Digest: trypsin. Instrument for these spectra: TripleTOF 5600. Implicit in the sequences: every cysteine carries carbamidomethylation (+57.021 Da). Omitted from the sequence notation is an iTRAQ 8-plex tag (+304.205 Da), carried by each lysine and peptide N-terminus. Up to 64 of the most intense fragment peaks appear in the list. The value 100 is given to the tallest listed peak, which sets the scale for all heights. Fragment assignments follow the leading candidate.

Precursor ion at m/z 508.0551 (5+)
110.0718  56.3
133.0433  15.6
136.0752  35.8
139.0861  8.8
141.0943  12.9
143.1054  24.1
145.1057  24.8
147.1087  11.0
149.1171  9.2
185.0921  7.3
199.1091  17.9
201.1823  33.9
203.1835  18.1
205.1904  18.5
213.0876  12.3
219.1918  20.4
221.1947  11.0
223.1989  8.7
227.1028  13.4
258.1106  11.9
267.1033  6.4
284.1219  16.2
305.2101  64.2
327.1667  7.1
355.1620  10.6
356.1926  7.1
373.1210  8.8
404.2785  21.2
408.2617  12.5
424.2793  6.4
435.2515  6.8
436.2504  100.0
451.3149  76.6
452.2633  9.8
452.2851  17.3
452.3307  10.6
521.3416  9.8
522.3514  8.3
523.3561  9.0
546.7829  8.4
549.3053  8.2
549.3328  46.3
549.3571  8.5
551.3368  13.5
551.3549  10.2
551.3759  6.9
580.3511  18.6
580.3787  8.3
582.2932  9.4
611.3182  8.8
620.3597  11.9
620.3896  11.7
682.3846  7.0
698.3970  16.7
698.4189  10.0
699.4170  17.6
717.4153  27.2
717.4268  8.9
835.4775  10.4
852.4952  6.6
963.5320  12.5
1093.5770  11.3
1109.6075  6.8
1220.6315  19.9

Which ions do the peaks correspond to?
immonium H 110.0718; immonium C(cam) 133.0433; immonium Y 136.0752; intact tag 305.2101; a1 424.2793; y1 451.3149; b1 452.2851; y2 522.3514; a2 523.3561; b6++ 546.7829; b2 551.3549; y3 682.3846; b3 698.4189; b4 835.4775; b5 963.5320; b7 1220.6315

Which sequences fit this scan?
FVFHQEQVYCPDCAK (prob. 99%)

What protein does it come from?
LIM zinc-binding domain-containing protein (FHL1, A0ABI7WN21), residues 310 to 324.

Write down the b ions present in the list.
b1, b2, b3, b4, b5, b6 and b7.

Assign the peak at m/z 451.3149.
That peak, m/z 451.3149, is y1: the last residue (K), charge 1+.